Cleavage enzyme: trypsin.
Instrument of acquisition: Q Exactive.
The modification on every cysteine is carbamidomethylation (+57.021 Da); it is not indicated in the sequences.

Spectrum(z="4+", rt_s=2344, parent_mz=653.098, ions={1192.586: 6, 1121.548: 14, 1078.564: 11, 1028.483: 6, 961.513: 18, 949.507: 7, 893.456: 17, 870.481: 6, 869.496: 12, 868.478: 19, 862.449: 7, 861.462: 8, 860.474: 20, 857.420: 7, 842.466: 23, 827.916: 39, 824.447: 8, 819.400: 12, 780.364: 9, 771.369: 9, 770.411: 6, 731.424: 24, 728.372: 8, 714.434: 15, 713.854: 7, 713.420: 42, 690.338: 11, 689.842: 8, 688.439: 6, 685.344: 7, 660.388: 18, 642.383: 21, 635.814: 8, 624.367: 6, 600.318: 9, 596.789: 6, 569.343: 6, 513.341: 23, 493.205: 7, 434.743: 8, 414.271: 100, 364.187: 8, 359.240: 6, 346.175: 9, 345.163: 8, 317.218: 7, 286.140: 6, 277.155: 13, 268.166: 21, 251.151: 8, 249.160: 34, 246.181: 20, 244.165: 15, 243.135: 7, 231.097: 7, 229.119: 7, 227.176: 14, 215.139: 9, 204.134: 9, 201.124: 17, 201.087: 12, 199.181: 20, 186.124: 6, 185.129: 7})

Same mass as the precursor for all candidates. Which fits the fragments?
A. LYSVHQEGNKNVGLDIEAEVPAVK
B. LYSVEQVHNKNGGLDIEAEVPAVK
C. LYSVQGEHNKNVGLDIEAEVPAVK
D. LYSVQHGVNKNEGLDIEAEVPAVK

Choose A, LYSVHQEGNKNVGLDIEAEVPAVK. b and y ions that find a matching peak: 18 for A, 13 for B, 15 for C and 14 for D.

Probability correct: 99%
Matched peaks:
ion	m/z
y_4	414.271
y_7	713.420
b_15^2+	827.916
a_2	249.160
y_8	842.466
y_5	513.341
internal VPA	268.166
y_6	642.383
y_2	246.181
y_17-NH3^2+	868.478
internal LD-CO	201.124
b_2	277.155
b_15-NH3^2+	819.400
internal EA	201.087
b_5	600.318
internal IE-CO	215.139
b_3-H2O	346.175
y_8-H2O	824.447
b_11^2+	635.814
b_6	728.372
b_3	364.187
b_13^2+	713.854
b_12^2+	685.344
internal LD	229.119
internal IE	243.135
b_7	857.420
y_3	317.218
b_14^2+	770.411
b_9	1028.483
internal GLD	286.140
y_6-H2O	624.367